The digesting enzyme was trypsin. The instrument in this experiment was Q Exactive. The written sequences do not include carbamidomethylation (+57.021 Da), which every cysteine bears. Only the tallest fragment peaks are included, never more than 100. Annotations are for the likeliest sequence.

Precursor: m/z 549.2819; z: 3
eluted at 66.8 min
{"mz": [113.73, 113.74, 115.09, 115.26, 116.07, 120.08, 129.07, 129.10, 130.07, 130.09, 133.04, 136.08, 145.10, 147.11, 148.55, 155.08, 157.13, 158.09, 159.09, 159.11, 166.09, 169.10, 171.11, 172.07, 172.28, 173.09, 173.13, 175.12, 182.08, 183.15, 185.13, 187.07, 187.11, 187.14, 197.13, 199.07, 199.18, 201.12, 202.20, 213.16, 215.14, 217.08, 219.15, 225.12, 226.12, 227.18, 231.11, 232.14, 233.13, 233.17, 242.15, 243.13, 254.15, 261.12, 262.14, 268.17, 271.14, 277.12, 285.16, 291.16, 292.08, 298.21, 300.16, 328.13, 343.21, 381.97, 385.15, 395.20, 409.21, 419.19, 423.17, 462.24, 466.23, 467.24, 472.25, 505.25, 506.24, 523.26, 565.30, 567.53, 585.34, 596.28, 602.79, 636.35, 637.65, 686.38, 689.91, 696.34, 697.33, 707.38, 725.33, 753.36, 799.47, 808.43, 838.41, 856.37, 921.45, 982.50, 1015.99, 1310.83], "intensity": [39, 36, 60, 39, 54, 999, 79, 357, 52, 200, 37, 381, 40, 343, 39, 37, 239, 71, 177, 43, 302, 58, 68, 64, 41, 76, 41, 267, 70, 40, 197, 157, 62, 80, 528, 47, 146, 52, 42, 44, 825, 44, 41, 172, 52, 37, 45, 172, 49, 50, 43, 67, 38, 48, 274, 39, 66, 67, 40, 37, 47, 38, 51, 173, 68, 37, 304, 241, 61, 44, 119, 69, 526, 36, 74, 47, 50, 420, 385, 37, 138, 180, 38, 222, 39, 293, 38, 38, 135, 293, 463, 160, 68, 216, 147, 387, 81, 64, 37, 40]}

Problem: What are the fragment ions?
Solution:
175.12,y1
232.14,y2
395.20,y3
523.26,y4
636.35,y5
707.38,y6
808.43,y7
467.24,b3
596.28,b4
725.33,b5
838.41,b6
158.09,y1-NH3
505.25,y4-H2O
506.24,y4-NH3
921.45,b7-H2O
697.33,a5
462.24,int IQYG
120.08,imm(F)
136.08,imm(Y)

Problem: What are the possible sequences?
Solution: RFYEELTAIQYGR, probability 99%
Likely co-fragmented peptide: EGLLTIEAPR, 2+, precursor 549.81. Ions: b2 187.07, b3 300.16, y3 343.21, y4 472.25, y5 585.34, y6 686.38, y7 799.47